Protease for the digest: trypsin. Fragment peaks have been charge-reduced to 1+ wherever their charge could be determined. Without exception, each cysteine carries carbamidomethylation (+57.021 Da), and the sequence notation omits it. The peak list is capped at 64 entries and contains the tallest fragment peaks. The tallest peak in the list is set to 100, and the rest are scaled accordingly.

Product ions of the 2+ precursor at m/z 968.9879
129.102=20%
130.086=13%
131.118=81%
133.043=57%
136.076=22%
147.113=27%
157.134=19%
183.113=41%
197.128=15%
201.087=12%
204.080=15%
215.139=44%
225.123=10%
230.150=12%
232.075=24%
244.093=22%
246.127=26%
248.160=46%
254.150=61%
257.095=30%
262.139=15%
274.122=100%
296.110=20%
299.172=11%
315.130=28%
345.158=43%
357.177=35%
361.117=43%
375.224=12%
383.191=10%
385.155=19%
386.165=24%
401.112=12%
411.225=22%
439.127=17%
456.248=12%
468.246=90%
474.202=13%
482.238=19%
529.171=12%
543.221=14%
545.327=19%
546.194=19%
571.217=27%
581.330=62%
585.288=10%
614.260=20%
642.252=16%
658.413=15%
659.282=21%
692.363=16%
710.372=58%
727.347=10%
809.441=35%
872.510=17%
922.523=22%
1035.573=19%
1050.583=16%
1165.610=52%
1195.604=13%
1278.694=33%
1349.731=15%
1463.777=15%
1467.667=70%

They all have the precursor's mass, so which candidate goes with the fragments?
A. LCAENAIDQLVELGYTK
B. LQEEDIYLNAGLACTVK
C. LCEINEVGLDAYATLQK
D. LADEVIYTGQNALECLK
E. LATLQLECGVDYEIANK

Which one? A, LCAENAIDQLVELGYTK.

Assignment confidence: almost certain
Interpreted peaks:
| m/z | ion |
|---|---|
| 274.122 | b2+ |
| 468.246 | y4+ |
| 581.330 | y5+ |
| 710.372 | y6+ |
| 133.043 | Imm-C(cam) |
| 1165.610 | y10+ |
| 248.160 | y2+ |
| 361.117 | int CAE |
| 345.158 | b3+ |
| 809.441 | y7+ |
| 357.177 | int IDQ |
| 1278.694 | y11+ |
| 315.130 | int AEN |
| 147.113 | y1+ |
| 571.217 | b5-NH3+ |
| 246.127 | a2+ |
| 232.075 | int CA |
| 386.165 | int AENA |
| 136.076 | Imm-Y |
| 411.225 | y3+ |
| 244.093 | int EN |
| 922.523 | y8+ |
| 659.282 | b6+ |
| 129.102 | y1-H2O+ |
| 642.252 | b6-NH3+ |
| 1050.583 | y9+ |
| 692.363 | y6-H2O+ |
| 204.080 | int CA-CO |
| 1349.731 | y12+ |
| 1463.777 | y13+ |
| 474.202 | b4+ |
| 130.086 | y1-NH3+ |
| 201.087 | int AE |
| 456.248 | int DQLV |
| 230.150 | y2-H2O+ |
| 299.172 | int NAI |